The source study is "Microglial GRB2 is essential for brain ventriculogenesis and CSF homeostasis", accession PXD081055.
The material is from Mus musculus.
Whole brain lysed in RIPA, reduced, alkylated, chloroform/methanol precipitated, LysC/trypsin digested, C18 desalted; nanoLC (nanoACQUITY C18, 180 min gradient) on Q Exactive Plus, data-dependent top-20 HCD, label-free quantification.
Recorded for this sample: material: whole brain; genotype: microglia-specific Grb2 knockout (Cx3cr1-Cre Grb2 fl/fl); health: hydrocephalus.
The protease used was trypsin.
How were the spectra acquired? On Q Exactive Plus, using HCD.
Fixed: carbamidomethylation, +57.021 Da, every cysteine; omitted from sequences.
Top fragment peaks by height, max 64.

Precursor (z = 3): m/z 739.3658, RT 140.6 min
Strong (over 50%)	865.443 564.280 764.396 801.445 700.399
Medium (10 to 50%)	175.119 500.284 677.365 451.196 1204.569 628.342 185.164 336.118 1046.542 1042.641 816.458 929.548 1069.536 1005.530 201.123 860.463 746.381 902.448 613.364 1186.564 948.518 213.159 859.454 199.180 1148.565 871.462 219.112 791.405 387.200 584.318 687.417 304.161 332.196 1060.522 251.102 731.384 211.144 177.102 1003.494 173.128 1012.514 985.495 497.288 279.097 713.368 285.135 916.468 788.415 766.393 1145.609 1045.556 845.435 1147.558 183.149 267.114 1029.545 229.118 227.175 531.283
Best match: LVFHSFGGGTGSGFTSLLM(+15.99)ER
P(correct): 99%
PTMs: oxidation on M19
Calculated monoisotopic mass: 2215.0732 Da
Error: +1.1 ppm
Bonds covered: 18 of 20
Specificity: one end was not made by the enzyme
Stretches of unproven order: L1-V2, F3-H4
Interpreted peaks:
y1+	175.12
y2+	304.16
y3+	451.20
y4+	564.28
y5+	677.37
y6+	764.40
y7+	865.44
y8+	1012.51
y9+	1069.54
b2+	213.16
b4+	497.29
b5+	584.32
b6+	731.38
b7+	788.42
b8+	845.44
b9+	902.45
b10+	1003.49
b11+	1060.52
b12+	1147.56
b13+	1204.57
y3-CH4SO+	387.20
y4-CH4SO+	500.28
y5-CH4SO+	613.36
y6-CH4SO+	700.40
y6-H2O+	746.38
y7-CH4SO+	801.45
y8-CH4SO+	948.52
y9-CH4SO+	1005.53
b6-H2O+	713.37
b10-H2O+	985.50
b13-H2O+	1186.56
a2+	185.16
SL-CO internal	173.13
LL-CO internal	199.18
SL internal	201.12
LL internal	227.18
FH internal	285.14